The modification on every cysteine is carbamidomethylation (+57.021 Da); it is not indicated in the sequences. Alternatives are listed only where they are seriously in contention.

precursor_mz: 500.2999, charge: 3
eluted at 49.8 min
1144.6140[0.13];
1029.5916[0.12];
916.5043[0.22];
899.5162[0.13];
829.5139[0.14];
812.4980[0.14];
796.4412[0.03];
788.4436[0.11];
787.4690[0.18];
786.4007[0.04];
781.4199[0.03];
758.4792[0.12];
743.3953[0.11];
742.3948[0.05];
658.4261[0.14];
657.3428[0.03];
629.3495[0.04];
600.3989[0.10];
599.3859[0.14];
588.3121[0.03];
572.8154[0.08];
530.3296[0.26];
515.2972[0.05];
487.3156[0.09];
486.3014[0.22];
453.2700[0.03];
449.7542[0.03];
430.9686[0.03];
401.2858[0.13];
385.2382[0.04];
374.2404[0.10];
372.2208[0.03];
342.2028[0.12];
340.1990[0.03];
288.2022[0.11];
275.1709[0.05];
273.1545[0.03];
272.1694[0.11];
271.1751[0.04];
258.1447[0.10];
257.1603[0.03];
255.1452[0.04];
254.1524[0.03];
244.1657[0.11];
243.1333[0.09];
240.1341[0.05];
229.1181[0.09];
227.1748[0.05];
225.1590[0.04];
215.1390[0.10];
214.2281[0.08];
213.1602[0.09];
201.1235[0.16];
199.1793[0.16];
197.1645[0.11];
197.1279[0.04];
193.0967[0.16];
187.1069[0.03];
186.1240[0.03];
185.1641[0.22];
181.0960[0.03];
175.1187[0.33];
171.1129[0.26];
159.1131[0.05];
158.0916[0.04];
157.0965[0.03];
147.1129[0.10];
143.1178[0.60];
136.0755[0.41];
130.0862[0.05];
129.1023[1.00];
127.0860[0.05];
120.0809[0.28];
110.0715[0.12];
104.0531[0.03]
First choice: KLIDIEEKEILR
How sure: 99%
Other candidates: none
Modified residues: none
Molecular formula: C67H119N17O21
Theoretical neutral mass: 1497.8766 Da
Precursor error: +0.8 ppm
Cleavages seen: 10 of 11
Protein match: Band 7 domain-containing protein (DPMN_008457, A0A9D4RZP2)
Measured neutral mass: 1497.878 Da
Ions assigned: [(175.12, "y(1)"), (288.20, "y(2)"), (401.29, "y(3)"), (530.33, "y(4)"), (658.43, "y(5)"), (787.47, "y(6)"), (916.50, "y(7)"), (1029.59, "y(8)"), (515.30, "y(8)++"), (1144.61, "y(9)"), (572.82, "y(9)++"), (629.35, "y(10)++"), (158.09, "y(1)-NH3"), (271.18, "y(2)-NH3"), (257.16, "y(4)-NH3++"), (385.24, "y(6)-H2O++"), (449.75, "y(7)-H2O++"), (225.16, "b(2)-NH3"), (453.27, "b(4)-NH3"), (342.20, "LID internal")]

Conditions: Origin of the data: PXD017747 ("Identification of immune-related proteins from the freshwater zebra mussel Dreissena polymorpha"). organism=Dreissena polymorpha. The digesting enzyme was trypsin. Acquired on Q Exactive HF.